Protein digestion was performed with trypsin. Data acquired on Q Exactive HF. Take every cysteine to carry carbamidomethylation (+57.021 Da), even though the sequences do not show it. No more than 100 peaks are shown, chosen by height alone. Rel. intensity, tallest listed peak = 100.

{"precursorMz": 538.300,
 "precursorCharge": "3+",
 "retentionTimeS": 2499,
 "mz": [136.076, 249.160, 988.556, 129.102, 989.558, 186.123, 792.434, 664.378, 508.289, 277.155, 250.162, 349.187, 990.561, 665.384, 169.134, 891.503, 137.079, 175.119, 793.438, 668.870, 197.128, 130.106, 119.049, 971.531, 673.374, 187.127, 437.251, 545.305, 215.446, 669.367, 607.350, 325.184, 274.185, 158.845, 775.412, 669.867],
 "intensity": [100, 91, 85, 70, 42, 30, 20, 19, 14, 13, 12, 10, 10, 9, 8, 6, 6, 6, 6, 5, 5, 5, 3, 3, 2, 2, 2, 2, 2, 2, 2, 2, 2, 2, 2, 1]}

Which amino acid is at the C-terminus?
Arginine (R)

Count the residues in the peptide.
It contains 14 residues.

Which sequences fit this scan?
YIYGKPVQGVAYVR
Conf.: 99%

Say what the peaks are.
136.076 [imm. Y]; 249.160 [a2]; 988.556 [y9]; 989.558 [y9+i]; 186.123 [internal-GK]; 792.434 [y7]; 664.378 [y6]; 508.289 [y4]; 277.155 [b2]; 250.162 [a2+i]; 349.187 [internal-YGK]; 990.561 [y9+2i]; 665.384 [y6+i]; 169.134 [internal-PV-CO]; 891.503 [y8]; 137.079 [imm. Y+i]; 175.119 [y1]; 793.438 [y7+i]; 668.870 [y12²⁺]; 197.128 [internal-PV]; 971.531 [y9-NH3]; 187.127 [internal-GK+i]; 437.251 [y3]; 669.367 [y12²⁺+i]; 607.350 [y5]; 325.184 [internal-PVQ]; 274.185 [y2]; 775.412 [y7-NH3]; 669.867 [y12²⁺+2i]

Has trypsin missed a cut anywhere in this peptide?
No missed cleavages.

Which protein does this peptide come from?
Complement C4-A (C4A, P0C0L4), residues 270 to 283; it is shared, with other genes numbering 1.

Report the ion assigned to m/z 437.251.
For m/z 437.251, the assignment is y3: the last 3 residues (YVR), charge 1+.